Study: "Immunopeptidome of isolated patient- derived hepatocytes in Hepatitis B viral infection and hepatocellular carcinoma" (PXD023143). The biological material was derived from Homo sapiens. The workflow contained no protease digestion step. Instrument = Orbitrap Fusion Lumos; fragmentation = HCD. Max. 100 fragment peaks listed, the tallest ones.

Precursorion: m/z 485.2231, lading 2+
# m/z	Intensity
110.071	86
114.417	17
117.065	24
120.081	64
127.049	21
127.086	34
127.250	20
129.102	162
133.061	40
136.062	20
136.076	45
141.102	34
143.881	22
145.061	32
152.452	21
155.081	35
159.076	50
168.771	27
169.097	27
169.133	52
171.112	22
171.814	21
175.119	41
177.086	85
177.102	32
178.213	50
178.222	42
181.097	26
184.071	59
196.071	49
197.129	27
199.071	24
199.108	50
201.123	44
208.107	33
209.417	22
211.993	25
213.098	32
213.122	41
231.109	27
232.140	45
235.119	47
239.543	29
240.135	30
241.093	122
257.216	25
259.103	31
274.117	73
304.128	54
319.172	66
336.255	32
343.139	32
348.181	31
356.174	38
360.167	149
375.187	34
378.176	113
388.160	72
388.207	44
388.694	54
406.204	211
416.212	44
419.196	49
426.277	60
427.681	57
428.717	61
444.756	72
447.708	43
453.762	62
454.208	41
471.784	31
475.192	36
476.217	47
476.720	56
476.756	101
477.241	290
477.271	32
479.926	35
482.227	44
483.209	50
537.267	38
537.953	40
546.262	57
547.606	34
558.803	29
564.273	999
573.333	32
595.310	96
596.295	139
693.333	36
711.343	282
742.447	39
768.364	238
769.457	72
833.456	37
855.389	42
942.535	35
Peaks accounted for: 175.119 = y1 +R, 232.140 = y2 +G, 319.172 = y3 +S, 406.204 = y4 +S, 477.241 = y5 +A, 564.273 = y6 +S, 711.343 = y7 +F, 356.174 = y7(2+), 768.364 = y8 +G, 855.389 = y9 +S, 259.103 = b4, 546.262 = y6-18, 693.333 = y7-18, 419.196 = y9-18(2+), 447.708 = y10-18(2+), 184.071 = b3-18, 241.093 = b4-18, 388.160 = b5-18, 475.192 = b6-18, 231.109 = a4, 476.217 = precursor-18(2+), 117.065 = GS-28 internal, 127.049 = GS-18 internal, 145.061 = GS internal, 159.076 = SA internal, 120.081 = immonium F, 476.720 = precursor-18(2+) 13C
Matches: {"GGSGFSASSGR": 0.99}
Molecular formula: C38H60N14O16; Matched intensity: 48%; Backbone bonds with an ion: 9 of 10; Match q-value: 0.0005; From protein: Keratin, type II cytoskeletal 5 (KRT5, P13647); Taxon: Homo sapiens; Neutral mass: 968.432 Da; Residues the ladder does not order: none